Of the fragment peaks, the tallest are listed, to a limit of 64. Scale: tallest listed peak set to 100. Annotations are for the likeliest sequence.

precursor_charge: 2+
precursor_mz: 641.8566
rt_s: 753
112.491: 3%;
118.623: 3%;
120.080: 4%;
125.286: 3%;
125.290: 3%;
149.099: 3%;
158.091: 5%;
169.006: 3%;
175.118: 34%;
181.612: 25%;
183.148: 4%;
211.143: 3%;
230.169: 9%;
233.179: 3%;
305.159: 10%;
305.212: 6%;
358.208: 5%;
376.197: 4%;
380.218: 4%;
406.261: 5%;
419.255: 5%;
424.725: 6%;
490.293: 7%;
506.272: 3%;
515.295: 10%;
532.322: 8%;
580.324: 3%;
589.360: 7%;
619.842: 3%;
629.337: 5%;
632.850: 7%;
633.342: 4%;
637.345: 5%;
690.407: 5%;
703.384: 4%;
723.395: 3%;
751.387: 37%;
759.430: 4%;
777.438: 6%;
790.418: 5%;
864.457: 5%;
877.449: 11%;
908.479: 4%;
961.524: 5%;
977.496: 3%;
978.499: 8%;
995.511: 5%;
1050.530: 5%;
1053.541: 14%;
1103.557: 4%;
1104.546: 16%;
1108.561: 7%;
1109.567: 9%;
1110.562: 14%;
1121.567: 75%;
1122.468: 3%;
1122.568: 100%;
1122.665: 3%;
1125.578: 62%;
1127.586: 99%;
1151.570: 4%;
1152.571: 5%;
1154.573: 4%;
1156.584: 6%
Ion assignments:
175.118,y1
506.272,y4
864.457,y8
419.255,b1
490.293,b2
589.360,b3
690.407,b4
777.438,b5
908.479,b6
995.511,b7
158.091,y1-NH3
358.208,y3-NH3
759.430,b5-H2O
977.496,b7-H2O
632.850,prec-H2O²⁺
633.342,prec-NH3²⁺
305.212,cleaved tag
Candidate: (tmtpro)-NAVTSMSIR
ID confidence: 0.99
Formula: C47[13C]7H96N14[15N]2O17S
Calculated mass: 1281.7036 Da
Precursor error: -3.8 ppm
Matched intensity: 16%
Cleavages seen: 8 of 8
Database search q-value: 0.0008
Source protein: Hyccin (HYCC1, Q9BYI3)
Residues: 315-323
Protein's organism: Homo sapiens
Measured neutral mass: 1281.699 Da
Stretches of unproven order: none

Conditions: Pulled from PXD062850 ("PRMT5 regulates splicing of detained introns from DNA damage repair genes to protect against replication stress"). The sample material stems from Homo sapiens. The sample: material: Merkel cell carcinoma cells. Digestion enzyme: trypsin. Fragment spectra were generated by HCD and measured on Orbitrap Eclipse.